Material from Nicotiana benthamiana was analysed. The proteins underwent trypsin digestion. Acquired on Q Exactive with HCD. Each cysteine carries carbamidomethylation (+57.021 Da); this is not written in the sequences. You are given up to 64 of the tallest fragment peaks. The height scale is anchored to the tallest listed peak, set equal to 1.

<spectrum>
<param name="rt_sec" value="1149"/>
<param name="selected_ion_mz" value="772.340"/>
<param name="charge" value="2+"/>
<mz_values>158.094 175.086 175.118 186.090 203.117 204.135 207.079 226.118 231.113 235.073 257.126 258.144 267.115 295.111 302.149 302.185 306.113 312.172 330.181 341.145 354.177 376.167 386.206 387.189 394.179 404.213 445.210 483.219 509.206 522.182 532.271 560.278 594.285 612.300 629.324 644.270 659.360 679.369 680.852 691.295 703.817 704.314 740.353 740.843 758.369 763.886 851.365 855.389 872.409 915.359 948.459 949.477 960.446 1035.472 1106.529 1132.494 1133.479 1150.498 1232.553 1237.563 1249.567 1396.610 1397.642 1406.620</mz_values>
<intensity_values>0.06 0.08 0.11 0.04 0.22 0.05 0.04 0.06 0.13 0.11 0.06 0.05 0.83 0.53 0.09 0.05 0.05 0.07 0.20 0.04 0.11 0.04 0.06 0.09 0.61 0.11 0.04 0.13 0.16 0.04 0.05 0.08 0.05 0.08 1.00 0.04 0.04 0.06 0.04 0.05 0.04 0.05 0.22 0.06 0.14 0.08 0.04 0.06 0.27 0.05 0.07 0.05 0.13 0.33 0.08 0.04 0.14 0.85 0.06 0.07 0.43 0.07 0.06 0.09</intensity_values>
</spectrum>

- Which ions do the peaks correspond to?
  y3 at 404.213 | y4 at 532.271 | y5 at 629.324 | y6 at 758.369 | y7 at 872.409 | y8 at 1035.472 | y9 at 1150.498 | y10 at 1249.567 | b2 at 295.111 | b3 at 394.179 | b4 at 509.206 | b7 at 915.359 | y2-H2O at 258.144 | y3-H2O at 386.206 | y3-NH3 at 387.189 | y5-NH3 at 612.300 | y6-H2O at 740.353 | y7-NH3 at 855.389 | y9-H2O at 1132.494 | y9-NH3 at 1133.479 | b2-CH4SO at 231.113 | b3-CH4SO at 330.181 | b3-H2O at 376.167 | b4-CH4SO at 445.210 | a2 at 267.115 | int. PQ at 226.118 | int. QQ at 257.126 | int. NEP at 341.145 | int. PQQ at 354.177 | int. EPQQ at 483.219 | int. DYNE at 522.182

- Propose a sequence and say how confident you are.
  1) M(ox)FVDYNEPQQEK | 99%

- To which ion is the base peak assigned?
  The peak at m/z 629.324 belongs to y5, i.e. the last 5 residues (PQQEK), charge 1+.

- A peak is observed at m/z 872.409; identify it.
  The peak at m/z 872.409 is y7: the last 7 residues (NEPQQEK), charge 1+.

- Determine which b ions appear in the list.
  b2, b3, b4 and b7.

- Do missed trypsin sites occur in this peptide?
  No site was missed.